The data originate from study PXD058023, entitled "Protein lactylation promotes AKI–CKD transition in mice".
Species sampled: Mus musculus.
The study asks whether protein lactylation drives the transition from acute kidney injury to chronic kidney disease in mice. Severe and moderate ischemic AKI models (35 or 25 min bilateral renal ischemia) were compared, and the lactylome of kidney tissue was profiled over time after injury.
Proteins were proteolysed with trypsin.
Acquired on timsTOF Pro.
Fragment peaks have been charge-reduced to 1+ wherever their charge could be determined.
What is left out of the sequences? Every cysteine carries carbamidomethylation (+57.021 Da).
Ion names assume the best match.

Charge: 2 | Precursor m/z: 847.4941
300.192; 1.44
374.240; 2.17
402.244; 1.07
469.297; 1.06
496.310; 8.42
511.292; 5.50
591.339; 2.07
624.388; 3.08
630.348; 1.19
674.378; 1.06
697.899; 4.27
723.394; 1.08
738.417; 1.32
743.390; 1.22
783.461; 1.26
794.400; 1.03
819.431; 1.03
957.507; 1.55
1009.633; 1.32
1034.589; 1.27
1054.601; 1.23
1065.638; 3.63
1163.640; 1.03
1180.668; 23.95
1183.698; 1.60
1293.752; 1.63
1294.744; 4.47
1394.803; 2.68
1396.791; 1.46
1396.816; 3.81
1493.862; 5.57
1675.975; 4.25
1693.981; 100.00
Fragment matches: 300.19 -> b3 | 374.24 -> y3 | 496.31 -> b5-H2O | 511.29 -> y4 | 624.39 -> y5 | 697.90 -> y12++ | 743.39 -> b8 | 957.51 -> b9 | 1065.64 -> y9 | 1163.64 -> y10-NH3 | 1180.67 -> y10 | 1183.70 -> b11 | 1293.75 -> y11 | 1394.80 -> y12 | 1493.86 -> y13 | 1693.98 -> parent
ID: SLVTLDGGK(hib)LIHVQK
Estimated confidence: 85%
Mass error: -2.2 ppm
Intensity explained: 85%
Cleavages seen: 10 of 14
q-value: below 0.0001
From protein: Fatty acid-binding protein, heart (Fabp3, P11404)
Position in protein: 83-97
Neutral mass: 1692.974 Da
Order taken from the database: S1-L2, V13-K15